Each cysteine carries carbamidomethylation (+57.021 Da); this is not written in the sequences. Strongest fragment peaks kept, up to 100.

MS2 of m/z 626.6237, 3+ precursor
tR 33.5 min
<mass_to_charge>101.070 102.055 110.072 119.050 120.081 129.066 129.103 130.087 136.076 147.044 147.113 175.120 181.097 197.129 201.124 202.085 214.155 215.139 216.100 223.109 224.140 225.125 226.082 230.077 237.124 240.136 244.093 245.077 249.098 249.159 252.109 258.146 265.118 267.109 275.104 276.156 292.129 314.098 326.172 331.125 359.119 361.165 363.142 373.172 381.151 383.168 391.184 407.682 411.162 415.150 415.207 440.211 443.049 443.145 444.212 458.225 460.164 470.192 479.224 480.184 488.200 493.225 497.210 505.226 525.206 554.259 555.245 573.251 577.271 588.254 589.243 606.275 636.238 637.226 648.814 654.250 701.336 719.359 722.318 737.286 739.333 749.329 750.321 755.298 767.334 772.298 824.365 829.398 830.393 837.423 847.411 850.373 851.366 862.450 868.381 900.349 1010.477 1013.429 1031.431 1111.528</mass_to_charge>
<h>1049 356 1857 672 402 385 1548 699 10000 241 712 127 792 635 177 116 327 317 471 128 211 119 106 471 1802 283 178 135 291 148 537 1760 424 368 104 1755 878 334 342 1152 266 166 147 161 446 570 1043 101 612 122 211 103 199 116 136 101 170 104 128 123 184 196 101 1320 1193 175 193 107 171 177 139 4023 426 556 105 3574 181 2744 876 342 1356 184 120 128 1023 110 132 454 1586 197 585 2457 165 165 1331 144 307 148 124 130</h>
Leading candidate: GSEHNEITYQITNDEK
Certainty: secure
Alternative assignments: none close
Chemical formula: C78H120N22O32 | Calculated mass: 1876.8439 Da | Error: +2.9 ppm | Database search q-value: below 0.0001
Annotation:
| m/z | ion |
|---|---|
| 147.113 | y1 |
| 276.156 | y2 |
| 391.184 | y3 |
| 505.226 | y4 |
| 606.275 | y5 |
| 719.359 | y6 |
| 847.411 | y7 |
| 1010.477 | y8 |
| 1111.528 | y9 |
| 411.162 | b4 |
| 525.206 | b5 |
| 654.250 | b6 |
| 767.334 | b7 |
| 868.381 | b8 |
| 129.103 | y1-H2O |
| 130.087 | y1-NH3 |
| 258.146 | y2-H2O |
| 373.172 | y3-H2O |
| 488.200 | y4-NH3 |
| 589.243 | y5-NH3 |
| 830.393 | y7-NH3 |
| 415.207 | y7-H2O^2 |
| 636.238 | b6-H2O |
| 637.226 | b6-NH3 |
| 749.329 | b7-H2O |
| 850.373 | b8-H2O |
| 1013.429 | b9-H2O |
| 383.168 | a4 |
| 497.210 | a5 |
| 739.333 | a7 |
| 197.129 | IT-H2O internal |
| 215.139 | IT internal |
| 216.100 | TN internal |
| 226.082 | NE-H2O internal |
| 230.077 | ND internal |
| 237.124 | TY-CO internal |
| 244.093 | NE internal |
| 245.077 | DE internal |
| 249.098 | EH-H2O internal |
| 252.109 | HN internal |
| 265.118 | TY internal |
| 267.109 | EH internal |
| 292.129 | YQ internal |
| 331.125 | TND internal |
| 359.119 | NDE internal |
| 363.142 | EHN-H2O internal |
| 381.151 | EHN internal |
| 444.212 | ITND internal |
| 458.225 | NEIT internal |
| 101.070 | Imm-Q |
| 102.055 | Imm-E |
| 110.072 | Imm-H |
| 136.076 | Imm-Y |

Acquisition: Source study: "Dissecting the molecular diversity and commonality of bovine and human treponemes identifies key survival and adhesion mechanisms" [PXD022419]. Enzyme: trypsin. The data come from Q Exactive.